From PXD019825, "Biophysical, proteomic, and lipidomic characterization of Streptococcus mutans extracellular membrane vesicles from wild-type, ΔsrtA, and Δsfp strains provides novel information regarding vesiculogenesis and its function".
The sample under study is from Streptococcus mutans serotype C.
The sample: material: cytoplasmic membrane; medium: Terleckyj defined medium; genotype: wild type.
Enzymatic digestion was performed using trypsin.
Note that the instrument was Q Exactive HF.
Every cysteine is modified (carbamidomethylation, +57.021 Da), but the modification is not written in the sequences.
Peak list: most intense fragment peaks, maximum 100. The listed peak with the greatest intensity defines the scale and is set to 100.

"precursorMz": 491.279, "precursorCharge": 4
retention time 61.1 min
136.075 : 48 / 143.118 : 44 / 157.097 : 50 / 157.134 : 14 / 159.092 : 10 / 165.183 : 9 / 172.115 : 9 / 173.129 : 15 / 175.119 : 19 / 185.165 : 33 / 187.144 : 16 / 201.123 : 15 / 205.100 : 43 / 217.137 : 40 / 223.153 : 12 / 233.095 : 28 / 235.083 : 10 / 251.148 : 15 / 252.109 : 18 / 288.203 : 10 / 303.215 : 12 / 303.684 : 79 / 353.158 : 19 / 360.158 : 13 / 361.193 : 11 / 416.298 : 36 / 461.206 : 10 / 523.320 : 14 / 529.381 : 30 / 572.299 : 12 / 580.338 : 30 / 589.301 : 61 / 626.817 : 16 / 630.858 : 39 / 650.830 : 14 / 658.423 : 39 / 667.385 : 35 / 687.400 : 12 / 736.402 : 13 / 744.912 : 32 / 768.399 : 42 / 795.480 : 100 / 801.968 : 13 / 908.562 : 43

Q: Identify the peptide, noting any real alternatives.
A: KTMLDLTNHIHELLRK
How sure: 99%

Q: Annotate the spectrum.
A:
| m/z | ion |
|---|---|
| 303.22 | y2 |
| 353.16 | int TNH |
| 360.16 | int MLD |
| 361.19 | b3 |
| 416.30 | y3 |
| 461.21 | int TMLD |
| 523.32 | y8++ |
| 529.38 | y4 |
| 580.34 | y9++ |
| 589.30 | b5 |
| 630.86 | y10++ |
| 658.42 | y5 |
| 687.40 | y11++ |
| 736.40 | y12-NH3++ |
| 744.91 | y12++ |
| 795.48 | y6 |
| 908.56 | y7 |

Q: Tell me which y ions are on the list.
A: y2, y3, y4, y5, y6, y7, y8, y9, y10, y11 and y12.

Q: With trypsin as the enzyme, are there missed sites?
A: The chain stayed uncut after K1 and R15, which makes 2.

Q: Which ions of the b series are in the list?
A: b3 and b5.

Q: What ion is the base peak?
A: The ion at m/z 795.480 is y6, corresponding to the last 6 residues (HELLRK), charge 1+.